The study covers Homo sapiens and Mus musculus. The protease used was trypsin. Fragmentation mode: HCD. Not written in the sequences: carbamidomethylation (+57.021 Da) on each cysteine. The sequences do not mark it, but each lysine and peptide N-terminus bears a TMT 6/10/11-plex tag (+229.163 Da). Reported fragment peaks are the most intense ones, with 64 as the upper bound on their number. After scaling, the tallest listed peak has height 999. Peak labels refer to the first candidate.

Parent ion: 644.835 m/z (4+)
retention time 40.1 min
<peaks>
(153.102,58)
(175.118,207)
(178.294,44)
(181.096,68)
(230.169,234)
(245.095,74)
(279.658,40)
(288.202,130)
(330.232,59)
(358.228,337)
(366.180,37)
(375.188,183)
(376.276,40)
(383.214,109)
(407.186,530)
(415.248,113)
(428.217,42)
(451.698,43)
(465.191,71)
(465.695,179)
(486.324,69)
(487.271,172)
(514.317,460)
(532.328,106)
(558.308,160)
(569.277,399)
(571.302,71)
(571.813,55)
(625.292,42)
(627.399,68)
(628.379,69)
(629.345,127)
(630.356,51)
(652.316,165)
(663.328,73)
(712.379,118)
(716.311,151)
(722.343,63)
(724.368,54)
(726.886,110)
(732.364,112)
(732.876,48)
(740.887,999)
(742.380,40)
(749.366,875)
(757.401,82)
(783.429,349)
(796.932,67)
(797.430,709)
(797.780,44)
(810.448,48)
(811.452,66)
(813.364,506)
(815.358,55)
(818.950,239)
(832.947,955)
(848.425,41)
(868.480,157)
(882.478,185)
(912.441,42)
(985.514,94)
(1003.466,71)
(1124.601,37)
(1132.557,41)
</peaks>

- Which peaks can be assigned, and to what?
  175.118 is y1+, 230.169 is intact tag, 245.095 is PM[Oxidation] internal, 330.232 is a1+, 358.228 is b1+, 375.188 is y7-CH4SO++, 383.214 is y3+, 407.186 is y7++, 487.271 is b2+, 558.308 is b3+, 569.277 is y5+, 629.345 is b4+, 652.316 is y6-CH4SO+, 712.379 is b11++, 716.311 is y6+, 740.887 is b12++, 749.366 is y7-CH4SO+, 757.401 is b5+, 797.430 is b13++, 813.364 is y7+, 832.947 is b14++, 882.478 is b15++, 912.441 is y8+, 985.514 is b7+

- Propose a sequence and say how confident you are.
  QEAAQLDRPGQGIAVPM[Oxidation]GEAHR
Assignment confidence: near certain
Close rivals: none in contention

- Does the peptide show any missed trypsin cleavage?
  None present.

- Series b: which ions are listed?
  b1, b2, b3, b4, b5, b7, b11, b12, b13, b14 and b15.